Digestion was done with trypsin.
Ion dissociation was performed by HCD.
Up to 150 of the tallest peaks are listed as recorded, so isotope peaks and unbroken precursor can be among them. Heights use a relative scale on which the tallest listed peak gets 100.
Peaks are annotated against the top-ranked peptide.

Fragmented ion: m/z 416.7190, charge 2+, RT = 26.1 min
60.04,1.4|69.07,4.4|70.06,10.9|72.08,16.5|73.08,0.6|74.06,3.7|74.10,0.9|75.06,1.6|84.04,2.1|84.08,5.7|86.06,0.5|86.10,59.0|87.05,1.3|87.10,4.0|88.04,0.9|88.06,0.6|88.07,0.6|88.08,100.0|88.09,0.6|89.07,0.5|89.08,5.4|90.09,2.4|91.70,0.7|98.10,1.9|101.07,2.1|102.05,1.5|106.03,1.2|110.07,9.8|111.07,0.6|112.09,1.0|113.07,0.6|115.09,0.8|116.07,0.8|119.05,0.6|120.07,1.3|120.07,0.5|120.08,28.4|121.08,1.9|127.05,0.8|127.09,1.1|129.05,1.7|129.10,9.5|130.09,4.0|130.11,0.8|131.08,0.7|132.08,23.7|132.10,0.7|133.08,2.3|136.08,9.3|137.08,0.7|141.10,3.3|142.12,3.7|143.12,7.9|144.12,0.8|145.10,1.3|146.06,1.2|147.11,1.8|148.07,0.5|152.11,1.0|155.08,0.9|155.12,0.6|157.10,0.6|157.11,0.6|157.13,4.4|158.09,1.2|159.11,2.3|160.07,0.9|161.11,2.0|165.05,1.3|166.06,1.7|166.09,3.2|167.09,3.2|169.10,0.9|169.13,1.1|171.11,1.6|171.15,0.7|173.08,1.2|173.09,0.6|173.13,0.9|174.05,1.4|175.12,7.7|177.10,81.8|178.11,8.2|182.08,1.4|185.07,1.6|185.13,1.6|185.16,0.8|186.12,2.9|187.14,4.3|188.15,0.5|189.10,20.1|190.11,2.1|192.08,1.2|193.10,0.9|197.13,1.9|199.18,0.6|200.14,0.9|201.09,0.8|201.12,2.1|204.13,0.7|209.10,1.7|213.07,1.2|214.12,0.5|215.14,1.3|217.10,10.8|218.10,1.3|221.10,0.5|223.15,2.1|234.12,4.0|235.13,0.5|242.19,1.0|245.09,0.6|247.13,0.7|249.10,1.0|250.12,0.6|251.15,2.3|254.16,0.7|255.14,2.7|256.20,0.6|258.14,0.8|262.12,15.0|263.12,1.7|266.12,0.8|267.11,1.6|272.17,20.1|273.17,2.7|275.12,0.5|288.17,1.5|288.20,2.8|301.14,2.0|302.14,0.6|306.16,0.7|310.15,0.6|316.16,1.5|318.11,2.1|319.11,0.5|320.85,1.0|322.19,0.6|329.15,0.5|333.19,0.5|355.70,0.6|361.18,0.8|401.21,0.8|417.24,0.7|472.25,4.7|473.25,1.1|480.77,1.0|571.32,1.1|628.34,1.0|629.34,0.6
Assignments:
y1 +R 175.12
y2 +P 272.17
y3 +E 401.21
y4 +A 472.25
y5 +V 571.32
y6 +G 628.34
b2 +[Carbamidomethyl]-FG 262.12
b3 +V 361.18
y1-H2O 157.11
y1-NH3 158.09
y2-H2O 254.16
y2-NH3 255.14
a1 177.10
a2 234.12
a3 333.19
P immonium 70.06
V immonium 72.08
E-H2O immonium 84.04
E immonium 102.05
R-NH3 immonium 112.09
F immonium 120.08
V immonium isotope 73.08
F immonium isotope 121.08
a1 isotope 178.11
a2 isotope 235.13
b2 isotope 263.12
y2 isotope 273.17
y4 isotope 473.25
y6 isotope 629.34
Matches:
1) [Carbamidomethyl]-FGVAEPR: 0.70
2) none of these: 0.30
Neutral mass: 831.423 Da